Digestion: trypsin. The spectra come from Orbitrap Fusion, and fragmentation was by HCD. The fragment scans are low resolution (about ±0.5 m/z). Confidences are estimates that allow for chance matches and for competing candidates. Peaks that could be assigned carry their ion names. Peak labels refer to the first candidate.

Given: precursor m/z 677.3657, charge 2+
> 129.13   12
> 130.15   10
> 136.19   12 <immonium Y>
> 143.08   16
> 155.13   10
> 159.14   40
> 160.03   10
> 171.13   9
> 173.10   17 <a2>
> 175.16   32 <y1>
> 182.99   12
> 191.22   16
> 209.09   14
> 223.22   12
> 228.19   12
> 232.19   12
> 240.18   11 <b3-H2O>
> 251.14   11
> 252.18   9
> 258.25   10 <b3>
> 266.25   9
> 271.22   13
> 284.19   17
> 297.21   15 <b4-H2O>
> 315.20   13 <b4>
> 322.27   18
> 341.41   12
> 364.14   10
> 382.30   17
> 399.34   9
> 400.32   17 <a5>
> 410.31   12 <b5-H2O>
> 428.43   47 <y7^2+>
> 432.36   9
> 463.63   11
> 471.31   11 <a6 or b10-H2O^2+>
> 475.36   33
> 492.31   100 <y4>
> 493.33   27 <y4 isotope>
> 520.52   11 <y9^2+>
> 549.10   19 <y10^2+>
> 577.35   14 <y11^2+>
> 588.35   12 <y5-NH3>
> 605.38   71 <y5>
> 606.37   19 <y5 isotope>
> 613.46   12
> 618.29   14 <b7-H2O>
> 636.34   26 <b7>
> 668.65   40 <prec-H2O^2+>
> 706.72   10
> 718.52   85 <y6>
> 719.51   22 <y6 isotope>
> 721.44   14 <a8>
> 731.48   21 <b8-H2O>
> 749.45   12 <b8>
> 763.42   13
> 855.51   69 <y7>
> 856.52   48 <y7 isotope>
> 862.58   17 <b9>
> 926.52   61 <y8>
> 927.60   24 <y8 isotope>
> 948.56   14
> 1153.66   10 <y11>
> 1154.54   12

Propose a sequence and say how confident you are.
EAGGLAHLLPGYR (99%)

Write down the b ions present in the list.
b3, b4, b7, b8 and b9.

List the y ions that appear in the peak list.
y1, y4, y5, y6, y7, y8, y9, y10 and y11.

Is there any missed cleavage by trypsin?
Count: 0.